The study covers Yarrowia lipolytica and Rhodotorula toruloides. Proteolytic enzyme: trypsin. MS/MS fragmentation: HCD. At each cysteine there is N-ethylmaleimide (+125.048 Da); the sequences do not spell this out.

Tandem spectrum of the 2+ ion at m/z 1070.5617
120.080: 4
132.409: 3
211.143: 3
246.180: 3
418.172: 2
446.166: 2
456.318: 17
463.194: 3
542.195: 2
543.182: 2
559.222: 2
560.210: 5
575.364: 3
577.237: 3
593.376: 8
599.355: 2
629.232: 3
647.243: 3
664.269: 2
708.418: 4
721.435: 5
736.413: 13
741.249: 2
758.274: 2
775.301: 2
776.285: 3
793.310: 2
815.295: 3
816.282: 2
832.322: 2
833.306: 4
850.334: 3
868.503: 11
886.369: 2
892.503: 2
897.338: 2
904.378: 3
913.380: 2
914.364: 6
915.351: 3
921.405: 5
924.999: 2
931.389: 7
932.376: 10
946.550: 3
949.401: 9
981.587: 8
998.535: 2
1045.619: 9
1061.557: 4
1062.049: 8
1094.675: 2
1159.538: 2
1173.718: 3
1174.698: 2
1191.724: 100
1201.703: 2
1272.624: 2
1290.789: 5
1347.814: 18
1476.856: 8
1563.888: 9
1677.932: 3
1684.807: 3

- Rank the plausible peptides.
  SGFGNNSEGVPLLFQHPIVK
P(correct): 99%
Not ruled out: nothing close

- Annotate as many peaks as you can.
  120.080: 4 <immonium F>
132.409: 3 <none>
211.143: 3 <PL internal>
246.180: 3 <y2+>
418.172: 2 <none>
446.166: 2 <b5-NH3+>
456.318: 17 <y4+>
463.194: 3 <b5+>
542.195: 2 <none>
543.182: 2 <none>
559.222: 2 <b6-H2O+>
560.210: 5 <b6-NH3+>
575.364: 3 <none>
577.237: 3 <b6+>
593.376: 8 <y5+>
599.355: 2 <PLLFQ internal>
629.232: 3 <none>
647.243: 3 <b7-NH3+>
664.269: 2 <b7+>
708.418: 4 <none>
721.435: 5 <y6+>
736.413: 13 <PLLFQH internal>
741.249: 2 <none>
758.274: 2 <none>
775.301: 2 <b8-H2O+>
776.285: 3 <b8-NH3+>
793.310: 2 <b8+>
815.295: 3 <none>
816.282: 2 <none>
832.322: 2 <b9-H2O+>
833.306: 4 <b9-NH3+>
850.334: 3 <b9+>
868.503: 11 <y7+>
886.369: 2 <none>
892.503: 2 <none>
897.338: 2 <none>
904.378: 3 <none>
913.380: 2 <none>
914.364: 6 <none>
915.351: 3 <none>
921.405: 5 <a10+>
924.999: 2 <y17++>
931.389: 7 <b10-H2O+>
932.376: 10 <b10-NH3+>
946.550: 3 <none>
949.401: 9 <b10+>
981.587: 8 <y8+>
998.535: 2 <y18++>
1045.619: 9 <none>
1061.557: 4 <parent-H2O++>
1062.049: 8 <parent-NH3++>
1094.675: 2 <y9+>
1159.538: 2 <b12+>
1173.718: 3 <none>
1174.698: 2 <y10-NH3+>
1191.724: 100 <y10+>
1201.703: 2 <none>
1272.624: 2 <b13+>
1290.789: 5 <y11+>
1347.814: 18 <y12+>
1476.856: 8 <y13+>
1563.888: 9 <y14+>
1677.932: 3 <y15+>
1684.807: 3 <b16+>

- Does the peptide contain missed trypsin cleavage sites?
  Missed sites: 0.

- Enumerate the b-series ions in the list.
  b5, b6, b7, b8, b9, b10, b12, b13 and b16.

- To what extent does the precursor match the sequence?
  The m/z calculates to 1070.5629, so the error is -1.1 ppm.